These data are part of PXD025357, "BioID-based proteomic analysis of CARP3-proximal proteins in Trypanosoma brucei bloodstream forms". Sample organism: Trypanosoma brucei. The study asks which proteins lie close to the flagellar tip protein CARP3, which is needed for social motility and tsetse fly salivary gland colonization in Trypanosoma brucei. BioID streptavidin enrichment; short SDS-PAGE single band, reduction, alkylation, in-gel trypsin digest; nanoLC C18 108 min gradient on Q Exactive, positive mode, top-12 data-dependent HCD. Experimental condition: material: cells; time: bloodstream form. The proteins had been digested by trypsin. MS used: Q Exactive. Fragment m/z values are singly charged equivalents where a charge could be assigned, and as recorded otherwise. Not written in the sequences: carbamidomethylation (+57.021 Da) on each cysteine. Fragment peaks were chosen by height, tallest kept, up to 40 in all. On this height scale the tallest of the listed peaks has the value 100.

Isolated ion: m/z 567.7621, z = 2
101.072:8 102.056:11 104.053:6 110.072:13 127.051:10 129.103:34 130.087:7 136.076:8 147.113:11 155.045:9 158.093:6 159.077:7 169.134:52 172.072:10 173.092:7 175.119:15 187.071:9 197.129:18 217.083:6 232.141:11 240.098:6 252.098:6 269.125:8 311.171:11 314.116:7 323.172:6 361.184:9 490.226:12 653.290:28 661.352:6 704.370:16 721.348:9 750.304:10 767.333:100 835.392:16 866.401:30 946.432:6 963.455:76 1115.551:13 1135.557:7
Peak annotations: y1 +R at 175.12; y2 +G at 232.14; y3 +E at 361.18; y4 +E at 490.23; y5 +Y at 653.29; y6 +N at 767.33; y7 +V at 866.40; y8 +P at 963.46; b2 +GN at 172.07; b3 +P at 269.13; y1-NH3 at 158.09; y6-NH3 at 750.30; y8-NH3 at 946.43; b2-NH3 at 155.05; b3-NH3 at 252.10; internal-EG-CO at 159.08; internal-PV-CO at 169.13; internal-EG at 187.07; internal-PV at 197.13; internal-NPV at 311.17; immonium E at 102.06; immonium Y at 136.08
Peptide: GNPVNYEEGR - 99%
Modified residues: none
Elemental formula: C47H71N15O18
Calculated mass: 1133.5102 Da
Share of listed intensity explained: 71%
Bonds covered: 8 of 9
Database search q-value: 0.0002
Protein: protein disulfide-isomerase (Tb07.27M11.560, Q57WS0)
Measured neutral mass: 1133.510 Da
Order not fixed by the main ion series: G1-N2